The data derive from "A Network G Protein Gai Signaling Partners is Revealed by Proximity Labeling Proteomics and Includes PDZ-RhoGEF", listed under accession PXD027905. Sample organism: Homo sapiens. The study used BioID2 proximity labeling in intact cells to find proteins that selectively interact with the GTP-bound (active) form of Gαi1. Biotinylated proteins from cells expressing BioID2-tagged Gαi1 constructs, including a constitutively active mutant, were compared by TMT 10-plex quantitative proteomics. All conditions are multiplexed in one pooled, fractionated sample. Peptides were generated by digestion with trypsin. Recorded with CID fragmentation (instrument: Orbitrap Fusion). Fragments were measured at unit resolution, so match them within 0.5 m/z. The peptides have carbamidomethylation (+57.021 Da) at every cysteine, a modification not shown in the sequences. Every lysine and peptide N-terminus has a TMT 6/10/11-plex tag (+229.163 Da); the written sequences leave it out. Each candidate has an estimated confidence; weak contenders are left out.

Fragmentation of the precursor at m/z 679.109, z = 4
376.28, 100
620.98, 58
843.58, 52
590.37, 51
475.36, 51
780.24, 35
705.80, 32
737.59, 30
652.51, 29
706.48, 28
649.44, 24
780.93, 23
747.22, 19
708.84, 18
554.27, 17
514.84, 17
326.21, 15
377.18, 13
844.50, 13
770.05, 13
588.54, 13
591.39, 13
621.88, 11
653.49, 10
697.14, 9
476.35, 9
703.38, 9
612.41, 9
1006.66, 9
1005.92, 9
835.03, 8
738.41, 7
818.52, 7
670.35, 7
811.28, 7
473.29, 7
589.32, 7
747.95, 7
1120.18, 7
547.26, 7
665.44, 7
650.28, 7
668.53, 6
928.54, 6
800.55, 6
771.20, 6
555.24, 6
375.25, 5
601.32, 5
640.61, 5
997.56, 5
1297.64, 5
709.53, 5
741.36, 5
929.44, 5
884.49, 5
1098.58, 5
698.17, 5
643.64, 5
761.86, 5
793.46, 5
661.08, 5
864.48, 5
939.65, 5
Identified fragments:
376.28: y1
377.18: y1 13C
475.36: y2
476.35: y2 13C
514.84: y7++
588.54: y8++
590.37: y3
591.39: y3 13C
620.98: b9++
649.44: b10++
652.51: y9++
697.14: b11-H2O++
703.38: y4
705.80: b11++
708.84: y10++
737.59: y11++
770.05: b12++
793.46: b5
800.55: y5-H2O
811.28: y12++
818.52: y5
843.58: b13++
864.48: b6
939.65: b15-H2O++
1005.92: b16++
1120.18: b18++
1297.64: b10
Candidates:
1. EAFTDADNFGIQFPLDLDVK - very high, 99%
Molecular formula: C119[13C]8H191N25[15N]2O38; Calculated mass: 2712.4052 Da; Matched intensity: 63%; Bonds covered: 13 of 19; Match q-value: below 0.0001; Neutral mass: 2712.407 Da